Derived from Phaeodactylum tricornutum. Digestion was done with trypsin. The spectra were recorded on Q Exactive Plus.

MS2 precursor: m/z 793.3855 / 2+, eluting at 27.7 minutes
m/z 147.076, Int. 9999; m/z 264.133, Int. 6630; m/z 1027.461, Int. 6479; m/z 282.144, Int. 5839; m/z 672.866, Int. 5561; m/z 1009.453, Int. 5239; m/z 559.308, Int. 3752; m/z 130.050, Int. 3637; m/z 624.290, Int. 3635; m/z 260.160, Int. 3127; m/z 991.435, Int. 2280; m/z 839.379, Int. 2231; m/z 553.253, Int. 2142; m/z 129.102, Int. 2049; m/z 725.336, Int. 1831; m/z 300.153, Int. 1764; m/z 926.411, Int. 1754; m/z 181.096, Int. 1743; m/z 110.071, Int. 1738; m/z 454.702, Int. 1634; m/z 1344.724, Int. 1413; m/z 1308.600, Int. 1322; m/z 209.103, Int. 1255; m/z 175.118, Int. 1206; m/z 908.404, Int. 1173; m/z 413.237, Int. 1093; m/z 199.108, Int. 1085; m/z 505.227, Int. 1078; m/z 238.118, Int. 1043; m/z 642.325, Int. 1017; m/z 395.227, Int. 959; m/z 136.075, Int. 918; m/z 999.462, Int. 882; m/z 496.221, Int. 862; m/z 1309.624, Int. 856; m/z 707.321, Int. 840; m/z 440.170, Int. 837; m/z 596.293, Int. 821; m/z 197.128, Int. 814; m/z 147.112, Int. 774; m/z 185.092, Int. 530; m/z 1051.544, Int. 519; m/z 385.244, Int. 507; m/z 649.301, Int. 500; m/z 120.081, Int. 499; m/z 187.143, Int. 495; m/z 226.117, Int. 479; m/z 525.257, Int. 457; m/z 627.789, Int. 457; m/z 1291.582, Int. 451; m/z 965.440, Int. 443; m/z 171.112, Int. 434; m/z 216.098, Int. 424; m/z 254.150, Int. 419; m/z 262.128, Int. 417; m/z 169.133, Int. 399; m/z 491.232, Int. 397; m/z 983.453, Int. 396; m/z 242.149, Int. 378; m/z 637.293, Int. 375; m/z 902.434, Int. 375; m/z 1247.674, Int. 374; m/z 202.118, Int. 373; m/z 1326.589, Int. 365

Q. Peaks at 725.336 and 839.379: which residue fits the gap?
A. That is a gap of 114.043, so it matches asparagine (N) (residue mass 114.043).

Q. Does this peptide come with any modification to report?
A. Yes. What should be reported: carbamidomethylation on C4.

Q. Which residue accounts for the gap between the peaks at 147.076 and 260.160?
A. The residue matching the gap of 113.084 is leucine or isoleucine (L/I), residue mass 113.084.

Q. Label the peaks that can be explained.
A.
  147.08 y1
  260.16 y2
  559.31 y5
  209.10 b2
  440.17 b4
  553.25 b5
  624.29 b6
  725.34 b7
  839.38 b8
  926.41 b9
  1027.46 b10
  130.05 y1-NH3
  242.15 y2-H2O
  262.13 b3-H2O
  707.32 b7-H2O
  908.40 b9-H2O
  454.70 b9-H2O^2+
  1009.45 b10-H2O
  505.23 b10-H2O^2+
  1308.60 b13-H2O
  525.26 a5
  596.29 a6
  999.46 a10
  171.11 TP-CO internal
  181.10 TP-H2O internal
  199.11 TP internal
  216.10 TN internal
  282.14 TPT-H2O internal
  300.15 TPT internal
  413.24 PTTI internal
  110.07 H immonium

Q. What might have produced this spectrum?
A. HAAC(cam)LATNSTPTTIQ 0.99

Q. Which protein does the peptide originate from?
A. RCC1-like domain-containing protein (PTTT1_LOCUS22783, A0A8J9T5N1), residues 380 to 394.